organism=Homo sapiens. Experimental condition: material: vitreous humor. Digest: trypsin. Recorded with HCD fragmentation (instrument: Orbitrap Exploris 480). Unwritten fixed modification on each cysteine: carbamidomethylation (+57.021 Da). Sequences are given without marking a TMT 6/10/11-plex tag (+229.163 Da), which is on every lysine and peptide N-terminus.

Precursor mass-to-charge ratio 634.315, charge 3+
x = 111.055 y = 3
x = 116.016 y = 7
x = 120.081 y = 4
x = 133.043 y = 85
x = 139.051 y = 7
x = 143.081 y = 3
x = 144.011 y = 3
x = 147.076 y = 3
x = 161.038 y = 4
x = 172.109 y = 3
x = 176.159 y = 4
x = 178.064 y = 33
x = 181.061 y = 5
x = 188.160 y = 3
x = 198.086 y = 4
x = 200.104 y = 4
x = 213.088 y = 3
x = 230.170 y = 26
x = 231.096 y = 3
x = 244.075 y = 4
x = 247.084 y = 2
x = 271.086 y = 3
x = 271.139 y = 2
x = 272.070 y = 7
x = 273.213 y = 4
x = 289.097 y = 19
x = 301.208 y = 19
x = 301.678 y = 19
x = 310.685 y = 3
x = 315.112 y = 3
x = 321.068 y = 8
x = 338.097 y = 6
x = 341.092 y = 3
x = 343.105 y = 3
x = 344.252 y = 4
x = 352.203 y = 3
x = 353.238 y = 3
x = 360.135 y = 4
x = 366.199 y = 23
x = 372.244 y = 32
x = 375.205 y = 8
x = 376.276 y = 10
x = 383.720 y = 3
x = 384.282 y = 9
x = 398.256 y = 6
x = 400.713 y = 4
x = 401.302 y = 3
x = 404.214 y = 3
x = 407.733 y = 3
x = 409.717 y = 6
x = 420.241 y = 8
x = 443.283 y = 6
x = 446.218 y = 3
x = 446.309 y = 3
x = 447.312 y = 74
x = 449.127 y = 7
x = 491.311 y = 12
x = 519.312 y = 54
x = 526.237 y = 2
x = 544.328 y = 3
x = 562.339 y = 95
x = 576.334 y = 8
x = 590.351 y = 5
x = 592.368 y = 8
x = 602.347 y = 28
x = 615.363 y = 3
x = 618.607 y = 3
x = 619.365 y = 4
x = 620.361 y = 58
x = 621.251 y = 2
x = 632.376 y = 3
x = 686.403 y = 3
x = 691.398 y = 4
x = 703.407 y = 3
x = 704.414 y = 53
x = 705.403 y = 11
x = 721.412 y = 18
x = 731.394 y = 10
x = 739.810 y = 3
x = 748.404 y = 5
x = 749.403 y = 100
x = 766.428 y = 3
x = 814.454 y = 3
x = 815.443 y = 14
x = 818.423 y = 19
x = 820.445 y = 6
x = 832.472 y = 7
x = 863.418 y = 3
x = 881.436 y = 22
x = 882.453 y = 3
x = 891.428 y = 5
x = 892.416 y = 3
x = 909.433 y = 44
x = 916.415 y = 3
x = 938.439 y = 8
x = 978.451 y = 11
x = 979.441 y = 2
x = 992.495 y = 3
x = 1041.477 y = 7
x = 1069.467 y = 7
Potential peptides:
* AAFTECCQAADKA - 0.99
Chemical formula: C74[13C]8H131N19[15N]2O26S2; Taxon: Homo sapiens; Neutral mass: 1899.923 Da; Specificity: one end was not made by the enzyme; Stretches of unproven order: K12-A13
Ion assignments: 120.081 F immonium | 133.043 C(cam) immonium | 143.081 internal AA | 172.109 internal QA-CO | 200.104 internal QA | 213.088 internal TE-H2O | 230.170 intact tag | 231.096 internal TE | 271.139 internal QAA | 273.213 a1 | 289.097 internal CQ | 301.208 b1 | 321.068 internal CC | 344.252 a2 | 360.135 internal CQA | 372.244 b2 | 407.733 y6-H2O^2 | 447.312 y2 | 449.127 internal CCQ | 519.312 b3 | 544.328 y3-H2O | 562.339 y3 | 592.368 a4 | 602.347 b4-H2O | 615.363 y4-H2O | 620.361 b4 | 686.403 y5-H2O | 704.414 y5 | 721.412 a5 | 731.394 b5-H2O | 749.403 b5 | 814.454 y6-H2O | 815.443 y6-NH3 | 832.472 y6 | 881.436 a6 | 891.428 b6-H2O | 909.433 b6 | 992.495 y7 | 1069.467 b7